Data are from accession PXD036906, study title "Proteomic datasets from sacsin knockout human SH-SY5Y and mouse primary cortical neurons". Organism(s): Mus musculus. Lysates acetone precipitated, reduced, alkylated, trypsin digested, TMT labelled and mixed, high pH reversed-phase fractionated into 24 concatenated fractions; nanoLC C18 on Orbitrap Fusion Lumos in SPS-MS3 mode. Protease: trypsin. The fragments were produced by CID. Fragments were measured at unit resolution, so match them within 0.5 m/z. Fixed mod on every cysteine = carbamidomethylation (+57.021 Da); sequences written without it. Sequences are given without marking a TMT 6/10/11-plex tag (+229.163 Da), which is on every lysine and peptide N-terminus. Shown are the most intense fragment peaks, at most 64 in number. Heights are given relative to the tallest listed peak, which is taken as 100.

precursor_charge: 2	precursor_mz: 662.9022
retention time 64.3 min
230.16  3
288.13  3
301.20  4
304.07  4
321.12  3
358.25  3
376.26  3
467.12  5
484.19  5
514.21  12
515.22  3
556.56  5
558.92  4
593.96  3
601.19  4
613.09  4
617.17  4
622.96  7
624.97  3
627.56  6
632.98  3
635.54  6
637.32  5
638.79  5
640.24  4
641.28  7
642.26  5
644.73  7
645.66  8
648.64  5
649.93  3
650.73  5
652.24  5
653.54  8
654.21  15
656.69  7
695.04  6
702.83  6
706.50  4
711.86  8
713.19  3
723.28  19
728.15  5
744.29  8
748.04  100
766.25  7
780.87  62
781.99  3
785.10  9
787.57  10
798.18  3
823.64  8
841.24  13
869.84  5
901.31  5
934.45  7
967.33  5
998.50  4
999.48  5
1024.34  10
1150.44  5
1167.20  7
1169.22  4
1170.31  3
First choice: AGPCILPIVR
Chance of being right: 90%
Chemical formula: C57[13C]4H106N15[15N]O14S
Calculated mass: 1323.7900 Da
Explained intensity: 10%
Protein: Activated CDC42 kinase 1 (Tnk2, O54967)
Residues: 855-864
Measured neutral mass: 1323.790 Da
Annotation:
parent-H2O^2+: 654.21
b6: 841.24
y9: 1024.34
b6-H2O: 823.64
b1: 301.20
b2: 358.25